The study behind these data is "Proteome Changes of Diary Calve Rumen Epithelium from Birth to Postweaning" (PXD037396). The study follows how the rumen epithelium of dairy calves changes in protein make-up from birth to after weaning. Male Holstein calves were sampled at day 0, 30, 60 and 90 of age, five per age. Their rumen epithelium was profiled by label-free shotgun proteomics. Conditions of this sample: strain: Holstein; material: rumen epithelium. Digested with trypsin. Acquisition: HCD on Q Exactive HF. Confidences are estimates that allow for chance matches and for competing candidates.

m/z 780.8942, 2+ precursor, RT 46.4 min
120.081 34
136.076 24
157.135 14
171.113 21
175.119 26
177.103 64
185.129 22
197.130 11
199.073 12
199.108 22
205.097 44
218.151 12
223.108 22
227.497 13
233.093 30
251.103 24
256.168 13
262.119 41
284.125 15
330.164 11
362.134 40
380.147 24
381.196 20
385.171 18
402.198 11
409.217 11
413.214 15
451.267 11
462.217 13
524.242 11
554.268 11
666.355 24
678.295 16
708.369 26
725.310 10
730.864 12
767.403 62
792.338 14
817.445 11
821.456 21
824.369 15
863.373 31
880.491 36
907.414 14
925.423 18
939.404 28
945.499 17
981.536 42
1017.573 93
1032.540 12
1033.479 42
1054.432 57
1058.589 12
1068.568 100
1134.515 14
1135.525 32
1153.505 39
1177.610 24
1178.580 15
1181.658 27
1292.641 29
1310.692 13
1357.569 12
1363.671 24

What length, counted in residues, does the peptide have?
Number of residues: 13.

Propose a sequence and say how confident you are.
YSELSTLTSQYIR, 90%

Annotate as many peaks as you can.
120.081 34 unassigned
136.076 24 imm(Y)
157.135 14 unassigned
171.113 21 unassigned
175.119 26 y1+
177.103 64 unassigned
185.129 22 unassigned
197.130 11 unassigned
199.073 12 unassigned
199.108 22 unassigned
205.097 44 unassigned
218.151 12 unassigned
223.108 22 a2+
227.497 13 unassigned
233.093 30 b2-H2O+
251.103 24 b2+
256.168 13 unassigned
262.119 41 unassigned
284.125 15 unassigned
330.164 11 SEL internal
362.134 40 b3-H2O+
380.147 24 b3+
381.196 20 unassigned
385.171 18 unassigned
402.198 11 unassigned
409.217 11 unassigned
413.214 15 unassigned
451.267 11 y3+
462.217 13 unassigned
524.242 11 unassigned
554.268 11 unassigned
666.355 24 y5+
678.295 16 unassigned
708.369 26 unassigned
725.310 10 unassigned
730.864 12 unassigned
767.403 62 y6+
792.338 14 unassigned
817.445 11 unassigned
821.456 21 unassigned
824.369 15 unassigned
863.373 31 unassigned
880.491 36 y7+
907.414 14 unassigned
925.423 18 unassigned
939.404 28 unassigned
945.499 17 unassigned
981.536 42 y8+
1017.573 93 unassigned
1032.540 12 unassigned
1033.479 42 unassigned
1054.432 57 unassigned
1058.589 12 unassigned
1068.568 100 y9+
1134.515 14 unassigned
1135.525 32 unassigned
1153.505 39 unassigned
1177.610 24 unassigned
1178.580 15 unassigned
1181.658 27 y10+
1292.641 29 unassigned
1310.692 13 y11+
1357.569 12 unassigned
1363.671 24 unassigned
Likely co-fragmented peptide: GFGFVDFNSEEDAK/2 at m/z 781.35, with b2+ 205.097, y2+ 218.151, b3+ 262.119, y4+ 462.217, y6+ 678.295, y7+ 792.338, y8+ 939.404, y9+ 1054.432, y10+ 1153.505